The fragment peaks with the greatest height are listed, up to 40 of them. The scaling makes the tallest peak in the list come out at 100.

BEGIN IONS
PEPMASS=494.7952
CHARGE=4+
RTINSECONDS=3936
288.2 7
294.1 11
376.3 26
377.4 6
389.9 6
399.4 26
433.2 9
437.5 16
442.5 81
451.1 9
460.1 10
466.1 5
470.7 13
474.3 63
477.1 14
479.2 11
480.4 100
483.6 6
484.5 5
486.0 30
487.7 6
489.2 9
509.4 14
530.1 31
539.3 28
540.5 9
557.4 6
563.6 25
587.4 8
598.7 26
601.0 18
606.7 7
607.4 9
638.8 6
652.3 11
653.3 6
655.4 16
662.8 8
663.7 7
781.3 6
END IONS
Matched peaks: 376.3 = y1 +K(tmt), 539.3 = y2 +Y, 652.3 = y3 +L, 781.3 = y4 +E, 460.1 = y5²⁺ +H, 509.4 = y6²⁺ +V, 530.1 = b5²⁺, 598.7 = b6²⁺ +H, 399.4 = b6³⁺, 662.8 = b7²⁺ +E, 442.5 = b7³⁺, 480.4 = b4²⁺ or b8³⁺, 377.4 = y1 iso1, 540.5 = y2 iso1, 653.3 = y3 iso1
Sequences that fit:
- (tmt)-GWK(tmt)EVHELYK(tmt) [0.99]
PTMs: a TMT 6/10/11-plex tag on the N-terminus, a TMT 6/10/11-plex tag on K3 and a TMT 6/10/11-plex tag on K10
Theoretical neutral mass: 1975.1500 Da
Error: +0.9 ppm
Matched intensity: 55%
Backbone bonds with an ion: 6 of 9
Stretches of unproven order: G1-E4

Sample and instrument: In terms of species, the sample is from Homo sapiens. Experimental condition: run type: fraction series; material: hiPSC-derived pancreatic endocrine cells and adult pancreatic islets (mixed in TMT pool); extract: basic pH reversed-phase peptide fraction. Digestion was done with trypsin. Instrument: Orbitrap Fusion, CID. Fragment m/z values are accurate only to about 0.5.